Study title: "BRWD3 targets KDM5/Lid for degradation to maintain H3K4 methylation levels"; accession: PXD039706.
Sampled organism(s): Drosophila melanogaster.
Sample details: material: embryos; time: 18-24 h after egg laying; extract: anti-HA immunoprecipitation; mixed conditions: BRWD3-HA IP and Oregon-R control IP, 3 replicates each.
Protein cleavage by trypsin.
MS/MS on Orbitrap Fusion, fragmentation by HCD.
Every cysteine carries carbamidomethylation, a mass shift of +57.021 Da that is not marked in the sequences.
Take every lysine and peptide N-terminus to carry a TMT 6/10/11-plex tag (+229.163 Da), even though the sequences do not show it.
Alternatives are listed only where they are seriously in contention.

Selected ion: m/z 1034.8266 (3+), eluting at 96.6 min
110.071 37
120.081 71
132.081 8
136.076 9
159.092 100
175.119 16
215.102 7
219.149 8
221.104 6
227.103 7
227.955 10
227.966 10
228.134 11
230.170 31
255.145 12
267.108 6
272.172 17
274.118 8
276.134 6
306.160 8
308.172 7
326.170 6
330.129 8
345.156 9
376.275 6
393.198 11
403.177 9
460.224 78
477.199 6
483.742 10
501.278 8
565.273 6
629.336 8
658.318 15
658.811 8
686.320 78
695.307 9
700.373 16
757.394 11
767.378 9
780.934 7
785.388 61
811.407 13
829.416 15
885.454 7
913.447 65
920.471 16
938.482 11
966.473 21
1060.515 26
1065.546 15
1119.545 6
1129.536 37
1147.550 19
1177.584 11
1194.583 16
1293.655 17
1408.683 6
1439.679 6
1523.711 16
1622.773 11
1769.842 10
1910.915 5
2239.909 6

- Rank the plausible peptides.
  DDPEVQFSWFVDDVEVHT(fo)AQTQPR (good)

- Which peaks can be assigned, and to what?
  [(159.09, "W immonium"), (686.32, "b4"), (460.22, "b2"), (120.08, "F immonium"), (913.45, "b6"), (785.39, "b5"), (1129.54, "b8-H2O"), (110.07, "H immonium"), (230.17, "intact tag"), (1060.52, "b7"), (966.47, "y8"), (1147.55, "b8"), (1293.66, "y11"), (272.17, "y2"), (700.37, "y6"), (175.12, "y1"), (1523.71, "y13"), (1194.58, "y10"), (829.42, "y7"), (1065.55, "y9"), (811.41, "y7-H2O"), (255.15, "y2-NH3"), (1622.77, "y14"), (228.13, "VQ internal"), (757.39, "a5"), (483.74, "y8++"), (1769.84, "y15"), (767.38, "b5-H2O"), (629.34, "y5"), (274.12, "SW internal"), (330.13, "VDD internal"), (501.28, "y4"), (227.10, "PE internal"), (885.45, "a6"), (215.10, "VD internal"), (267.11, "HT(fo) internal"), (1408.68, "y12"), (326.17, "PEV internal"), (276.13, "QF internal"), (1119.55, "a8"), (477.20, "FVDD internal")]

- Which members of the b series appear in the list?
  b2, b4, b5, b6, b7 and b8.

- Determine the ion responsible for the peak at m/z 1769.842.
  At m/z 1769.842 the ion is y15, which denotes the last 15 residues (FVDDVEVHTAQTQPR), charge 1+.

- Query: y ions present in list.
  y1, y2, y4, y5, y6, y7, y8, y9, y10, y11, y12, y13, y14 and y15.

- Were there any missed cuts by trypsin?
  No site was missed.